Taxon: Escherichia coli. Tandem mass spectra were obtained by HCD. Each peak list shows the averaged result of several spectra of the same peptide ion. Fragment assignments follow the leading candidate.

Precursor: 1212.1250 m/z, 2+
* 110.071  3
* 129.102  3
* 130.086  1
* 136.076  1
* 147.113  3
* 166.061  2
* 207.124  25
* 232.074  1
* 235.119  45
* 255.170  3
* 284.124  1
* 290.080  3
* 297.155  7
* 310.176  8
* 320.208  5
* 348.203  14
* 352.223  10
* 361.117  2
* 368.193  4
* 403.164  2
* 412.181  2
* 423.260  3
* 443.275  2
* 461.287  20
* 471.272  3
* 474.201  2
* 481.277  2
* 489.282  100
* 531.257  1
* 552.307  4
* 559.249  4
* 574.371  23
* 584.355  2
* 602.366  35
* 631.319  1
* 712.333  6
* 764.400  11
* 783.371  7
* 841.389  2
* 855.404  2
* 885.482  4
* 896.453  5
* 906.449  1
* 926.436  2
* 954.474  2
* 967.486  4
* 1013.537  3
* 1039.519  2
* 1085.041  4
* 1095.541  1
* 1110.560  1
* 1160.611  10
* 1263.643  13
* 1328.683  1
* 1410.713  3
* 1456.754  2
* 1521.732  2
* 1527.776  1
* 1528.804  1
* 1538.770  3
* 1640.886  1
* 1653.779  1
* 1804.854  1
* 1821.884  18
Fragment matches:
147.113: y1 +K
310.176: y2 +Y
423.260: y3 +L
552.307: y4 +E
712.333: y5 +C(cam)
783.371: y6 +A
896.453: y7 +L
967.486: y8 +A
1095.541: y9 +Q
1263.643: y11 +PA
1410.713: y12 +F
1538.770: y13 +Q
1653.779: y14 +D
1821.884: y16 +PA
1085.041: y19^2 +PHI
255.170: b2 +(fo)-LL
352.223: b3 +P
489.282: b4 +H
602.366: b5 +I
885.482: b8 +PAD
1013.537: b9 +Q
1160.611: b10 +F
1456.754: b13 +PAQ
764.400: b14^2 +A
1640.886: b15 +L
129.102: y1-18
130.086: y1-17
1521.732: y13-17
1804.854: y16-17
471.272: b4-18
584.355: b5-18
461.287: a4
574.371: a5
207.124: int PH-28
232.074: int AC(cam)
235.119: int PH
284.124: int PAD
290.080: int C(cam)E
297.155: int PAQ
348.203: int LPH
361.117: int AC(cam)E
368.193: int PAQA
403.164: int C(cam)EL
412.181: int PADQ
474.201: int LAC(cam)E
481.277: int PAQAL
559.249: int PADQF
631.319: int PHIPAD
110.071: Imm-H
136.076: Imm-Y
Shortlist: {"(fo)-LLPHIPADQFPAQALAC(cam)ELYK": "99%"}
PTMs: formylation on the N-terminus and carbamidomethylation on C17 | Chemical formula: C112H171N27O31S | Calculated monoisotopic mass: 2422.2355 Da | Matched intensity: 94% | Bond coverage: 17 of 20 | Source protein: Tryptophanase (tnaA, P0A853) | Protein's organism: Escherichia coli | Residues whose order the peaks leave open: L1-L2, P6-A7, P11-A12